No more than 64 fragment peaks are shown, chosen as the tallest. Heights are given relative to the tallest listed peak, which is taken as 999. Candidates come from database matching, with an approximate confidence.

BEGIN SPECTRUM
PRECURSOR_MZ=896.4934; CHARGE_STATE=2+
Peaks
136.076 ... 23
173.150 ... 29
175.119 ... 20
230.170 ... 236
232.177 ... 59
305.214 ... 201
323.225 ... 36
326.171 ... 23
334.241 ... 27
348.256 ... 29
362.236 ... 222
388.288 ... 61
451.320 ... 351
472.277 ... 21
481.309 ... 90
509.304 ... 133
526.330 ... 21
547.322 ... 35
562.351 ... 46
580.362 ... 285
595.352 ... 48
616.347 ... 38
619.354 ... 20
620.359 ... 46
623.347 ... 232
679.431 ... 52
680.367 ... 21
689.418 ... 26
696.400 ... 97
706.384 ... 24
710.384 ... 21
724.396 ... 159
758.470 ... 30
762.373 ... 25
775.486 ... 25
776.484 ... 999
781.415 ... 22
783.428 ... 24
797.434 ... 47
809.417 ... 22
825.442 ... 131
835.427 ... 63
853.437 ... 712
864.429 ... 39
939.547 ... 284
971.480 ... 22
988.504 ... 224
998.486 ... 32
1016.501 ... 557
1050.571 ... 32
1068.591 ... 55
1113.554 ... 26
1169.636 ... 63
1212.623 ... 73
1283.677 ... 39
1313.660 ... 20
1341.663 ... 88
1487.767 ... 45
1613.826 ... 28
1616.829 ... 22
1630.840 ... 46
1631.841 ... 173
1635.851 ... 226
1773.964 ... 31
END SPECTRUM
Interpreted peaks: immonium Y 136.076 | tag ion 305.214 | int. PVE 326.171 | a1 334.241 | b1 362.236 | y1 451.320 | a2 481.309 | b2 509.304 | y2-H2O 562.351 | y2 580.362 | a3 595.352 | b3 623.347 | y3 679.431 | a4 696.400 | b4-H2O 706.384 | b4 724.396 | y4-H2O 758.470 | y4 776.484 | a5 825.442 | b5-H2O 835.427 | b5 853.437 | y5 939.547 | a6 988.504 | b6-H2O 998.486 | b6 1016.501 | y6-H2O 1050.571 | y6 1068.591 | b7 1113.554 | y7 1169.636 | b8 1212.623 | y8 1283.677 | b9 1341.663
Proposed peptides:
- (+304.21)-GFNTEYPVEK(+304.21) (0.99)
Mods: a TMTpro tag on the N-terminus and a TMTpro tag on K10 | Backbone bonds with an ion: 9 of 9 | Precursor neutral mass: 1790.972 Da

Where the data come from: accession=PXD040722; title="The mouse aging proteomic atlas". This sample is of Mus musculus origin. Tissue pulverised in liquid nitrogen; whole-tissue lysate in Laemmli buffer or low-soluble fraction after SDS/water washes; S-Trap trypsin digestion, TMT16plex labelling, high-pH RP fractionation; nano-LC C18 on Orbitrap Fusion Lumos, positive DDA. The sample: strain: C57BL/6J; genotype: wild type; mixed in run: ages 6, 15, 24 and 30 months. Digestion enzyme: trypsin. Instrument of acquisition: Orbitrap Fusion Lumos.